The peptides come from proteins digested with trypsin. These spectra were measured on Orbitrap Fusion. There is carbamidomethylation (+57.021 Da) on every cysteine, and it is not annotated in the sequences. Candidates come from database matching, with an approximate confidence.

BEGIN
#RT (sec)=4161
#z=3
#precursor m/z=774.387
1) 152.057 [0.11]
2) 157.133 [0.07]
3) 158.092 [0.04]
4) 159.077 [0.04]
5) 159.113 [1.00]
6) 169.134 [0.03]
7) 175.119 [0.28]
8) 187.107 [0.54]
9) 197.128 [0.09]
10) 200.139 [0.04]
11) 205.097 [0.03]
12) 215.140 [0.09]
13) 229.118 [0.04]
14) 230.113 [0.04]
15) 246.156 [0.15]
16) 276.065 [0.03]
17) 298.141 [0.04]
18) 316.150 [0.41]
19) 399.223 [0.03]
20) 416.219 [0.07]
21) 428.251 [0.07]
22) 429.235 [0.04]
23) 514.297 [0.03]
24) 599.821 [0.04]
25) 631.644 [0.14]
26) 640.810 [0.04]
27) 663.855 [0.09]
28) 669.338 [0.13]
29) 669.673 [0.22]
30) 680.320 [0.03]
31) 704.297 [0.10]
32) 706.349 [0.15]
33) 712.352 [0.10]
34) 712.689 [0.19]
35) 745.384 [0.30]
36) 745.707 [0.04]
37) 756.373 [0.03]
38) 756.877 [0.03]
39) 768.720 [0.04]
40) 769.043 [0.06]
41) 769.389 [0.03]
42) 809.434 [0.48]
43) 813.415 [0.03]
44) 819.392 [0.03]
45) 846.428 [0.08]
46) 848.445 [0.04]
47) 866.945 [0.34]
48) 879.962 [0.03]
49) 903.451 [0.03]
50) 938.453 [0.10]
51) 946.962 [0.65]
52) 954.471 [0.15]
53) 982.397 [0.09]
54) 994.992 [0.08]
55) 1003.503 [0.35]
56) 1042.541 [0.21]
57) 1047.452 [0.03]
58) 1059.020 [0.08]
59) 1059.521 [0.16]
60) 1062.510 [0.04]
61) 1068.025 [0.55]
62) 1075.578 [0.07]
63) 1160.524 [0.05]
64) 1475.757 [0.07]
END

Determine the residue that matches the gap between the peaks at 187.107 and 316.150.
Difference 129.043, in line with glutamate (E) (residue mass 129.043).

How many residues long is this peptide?
19 amino acid residues.

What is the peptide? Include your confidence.
SVELCDKYQRPVASWQQAR
P(correct): 99%

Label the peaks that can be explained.
158.092 y1-NH3; 159.077 int(AS); 159.113 a2; 169.134 int(PV-CO); 175.119 y1; 187.107 b2; 197.128 int(PV); 229.118 int(VE); 246.156 y2; 276.065 int(CD); 298.141 b3-H2O; 316.150 b3; 429.235 b4; 599.821 y10++; 663.855 y11++; 669.338 y16+++; 669.673 y16+++ M+1; 680.320 b11-NH3++; 704.297 b6; 712.352 y17+++; 712.689 y17+++ M+1; 745.384 y12++; 809.434 y13++; 846.428 y7; 866.945 y14++; 938.453 y15-NH3++; 946.962 y15++; 994.992 y16-NH3++; 1003.503 y16++; 1042.541 y9; 1059.020 y17-H2O++; 1059.521 y17-NH3++; 1068.025 y17++